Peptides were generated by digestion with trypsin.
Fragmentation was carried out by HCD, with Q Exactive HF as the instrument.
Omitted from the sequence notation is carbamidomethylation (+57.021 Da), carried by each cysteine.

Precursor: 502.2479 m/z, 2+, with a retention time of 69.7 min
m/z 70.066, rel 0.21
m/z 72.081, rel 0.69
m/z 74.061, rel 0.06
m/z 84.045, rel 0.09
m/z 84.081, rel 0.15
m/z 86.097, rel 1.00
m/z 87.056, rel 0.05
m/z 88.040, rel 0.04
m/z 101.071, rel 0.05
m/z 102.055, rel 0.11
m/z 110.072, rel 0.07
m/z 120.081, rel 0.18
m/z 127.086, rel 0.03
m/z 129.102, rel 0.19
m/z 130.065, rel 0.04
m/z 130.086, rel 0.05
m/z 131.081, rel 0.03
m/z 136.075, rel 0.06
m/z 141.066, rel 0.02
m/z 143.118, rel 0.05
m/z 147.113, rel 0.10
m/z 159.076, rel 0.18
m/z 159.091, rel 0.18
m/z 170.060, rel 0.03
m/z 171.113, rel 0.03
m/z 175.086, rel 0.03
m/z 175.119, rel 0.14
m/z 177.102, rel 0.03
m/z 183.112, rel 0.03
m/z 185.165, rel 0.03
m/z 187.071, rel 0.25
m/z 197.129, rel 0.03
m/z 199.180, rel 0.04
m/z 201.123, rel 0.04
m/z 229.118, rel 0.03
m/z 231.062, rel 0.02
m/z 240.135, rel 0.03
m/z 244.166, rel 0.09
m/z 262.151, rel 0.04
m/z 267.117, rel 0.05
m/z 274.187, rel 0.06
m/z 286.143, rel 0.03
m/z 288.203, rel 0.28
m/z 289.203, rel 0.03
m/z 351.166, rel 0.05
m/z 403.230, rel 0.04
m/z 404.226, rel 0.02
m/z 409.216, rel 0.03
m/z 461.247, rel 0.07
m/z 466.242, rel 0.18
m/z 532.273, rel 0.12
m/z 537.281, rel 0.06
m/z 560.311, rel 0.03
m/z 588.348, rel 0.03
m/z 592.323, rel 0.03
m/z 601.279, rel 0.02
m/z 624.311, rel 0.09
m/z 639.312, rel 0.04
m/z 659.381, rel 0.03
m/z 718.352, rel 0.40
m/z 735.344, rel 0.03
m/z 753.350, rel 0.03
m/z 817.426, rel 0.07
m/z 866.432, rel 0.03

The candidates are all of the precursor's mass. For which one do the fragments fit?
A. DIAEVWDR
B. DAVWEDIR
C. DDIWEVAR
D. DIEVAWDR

The answer is B. In terms of matched b and y ions, the counts are 2 for A, 9 for B, 2 for C and 2 for D.

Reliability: confident, 99%
Ions assigned:
immonium V	72.08
immonium E-H2O	84.05
immonium L/I	86.10
a1+	88.04
immonium E	102.06
int(AV-CO)	143.12
a2+	159.08
immonium W	159.09
int(AV)	171.11
y1+	175.12
b2+	187.07
int(DI-CO)	201.12
int(DI)	229.12
b3+	286.14
y2+	288.20
y5-NH3++	351.17
y3+	403.23
y6++	409.22
y4+	532.27
y5+	718.35
y6+	817.43